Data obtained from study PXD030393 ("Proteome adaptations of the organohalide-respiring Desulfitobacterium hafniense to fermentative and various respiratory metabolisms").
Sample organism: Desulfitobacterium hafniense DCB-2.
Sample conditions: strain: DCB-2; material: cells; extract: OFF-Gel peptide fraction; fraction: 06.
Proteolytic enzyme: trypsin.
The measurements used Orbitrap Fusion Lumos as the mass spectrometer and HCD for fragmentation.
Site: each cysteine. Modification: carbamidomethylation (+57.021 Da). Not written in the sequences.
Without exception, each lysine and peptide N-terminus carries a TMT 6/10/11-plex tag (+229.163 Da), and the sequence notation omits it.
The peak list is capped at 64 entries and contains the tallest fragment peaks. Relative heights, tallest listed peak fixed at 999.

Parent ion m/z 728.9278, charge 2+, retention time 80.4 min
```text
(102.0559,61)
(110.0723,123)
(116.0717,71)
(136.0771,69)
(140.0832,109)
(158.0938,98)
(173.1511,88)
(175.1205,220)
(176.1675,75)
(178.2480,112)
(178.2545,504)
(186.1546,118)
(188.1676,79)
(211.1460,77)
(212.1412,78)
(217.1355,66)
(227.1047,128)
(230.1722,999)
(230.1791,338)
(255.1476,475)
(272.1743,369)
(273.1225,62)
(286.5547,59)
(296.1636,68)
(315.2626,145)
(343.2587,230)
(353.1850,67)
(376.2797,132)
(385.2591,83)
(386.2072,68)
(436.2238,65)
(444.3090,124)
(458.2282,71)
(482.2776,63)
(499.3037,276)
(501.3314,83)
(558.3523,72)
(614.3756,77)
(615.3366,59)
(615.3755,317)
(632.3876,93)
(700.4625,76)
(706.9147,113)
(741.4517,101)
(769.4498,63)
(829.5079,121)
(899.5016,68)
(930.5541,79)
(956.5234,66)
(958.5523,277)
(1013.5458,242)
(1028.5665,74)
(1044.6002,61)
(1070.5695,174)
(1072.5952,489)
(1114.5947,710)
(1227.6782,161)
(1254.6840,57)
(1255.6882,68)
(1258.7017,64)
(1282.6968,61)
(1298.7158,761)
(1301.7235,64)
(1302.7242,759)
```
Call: ITGGGLTENIPR
Confidence: confident, 99%
Also possible: none close
Mods: only the fixed ones | Intensity explained: 53% | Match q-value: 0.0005 | Protein: Phosphoribosylformylglycinamidine cyclo-ligase (purM, B8FP03) | Order taken from the database: L6-T7
Identified fragments:
- 102.0559: Imm-E
- 158.0938: y1-NH3
- 175.1205: y1
- 211.1460: int IP
- 230.1722: whole tag
- 255.1476: y2-NH3
- 272.1743: y2
- 273.1225: int TGGG
- 315.2626: a1
- 343.2587: b1
- 385.2591: y3
- 444.3090: b2
- 458.2282: int LTEN
- 482.2776: y4-NH3
- 499.3037: y4
- 501.3314: b3
- 558.3523: b4
- 615.3755: b5
- 829.5079: b7
- 899.5016: y8
- 930.5541: a8
- 956.5234: y9
- 958.5523: b8
- 1013.5458: y10
- 1044.6002: a9
- 1072.5952: b9
- 1114.5947: y11